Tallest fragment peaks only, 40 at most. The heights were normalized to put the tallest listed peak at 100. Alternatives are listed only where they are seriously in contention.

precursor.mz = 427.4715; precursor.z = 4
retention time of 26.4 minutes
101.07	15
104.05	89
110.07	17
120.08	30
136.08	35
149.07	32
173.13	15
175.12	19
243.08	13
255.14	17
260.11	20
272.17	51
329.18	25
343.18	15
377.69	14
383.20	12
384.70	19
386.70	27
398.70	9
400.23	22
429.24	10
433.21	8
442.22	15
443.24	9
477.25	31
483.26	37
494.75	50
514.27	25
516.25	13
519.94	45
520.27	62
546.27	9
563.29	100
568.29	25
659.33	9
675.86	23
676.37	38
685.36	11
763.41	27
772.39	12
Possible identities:
1. MQPFRFHSIYQPR (prob. 70%)
2. MQPFRFHSLYQPR (prob. 25%)
The I/L forms fit the peaks equally well.
Peak labels under the best match:
  175.12 y1 +R
  272.17 y2 +P
  400.23 y3 +Q
  563.29 y4 +Y
  763.41 y6 +SI
  675.86 y10++
  483.26 y11+++ +P
  260.11 b2 +MQ
  516.25 b8++
  255.14 y2-NH3
  383.20 y3-NH3
  546.27 y4-NH3
  243.08 b2-NH3
  685.36 PFRFH internal
  772.39 PFRFHS internal
  101.07 immonium Q
  104.05 immonium M
  110.07 immonium H
  120.08 immonium F
  136.08 immonium Y

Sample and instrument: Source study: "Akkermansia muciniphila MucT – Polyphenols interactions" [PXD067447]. Taxon: Akkermansia muciniphila ATCC BAA-835. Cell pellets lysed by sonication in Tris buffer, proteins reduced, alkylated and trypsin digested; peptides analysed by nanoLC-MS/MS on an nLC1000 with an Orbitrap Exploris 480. The sample: strain: MucT (ATCC BAA-835); material: cells; medium: basal medium; treatment: vehicle control; time: 12 h. The enzyme used for digestion was trypsin. Acquisition details: instrument Orbitrap Exploris 480, fragmentation HCD.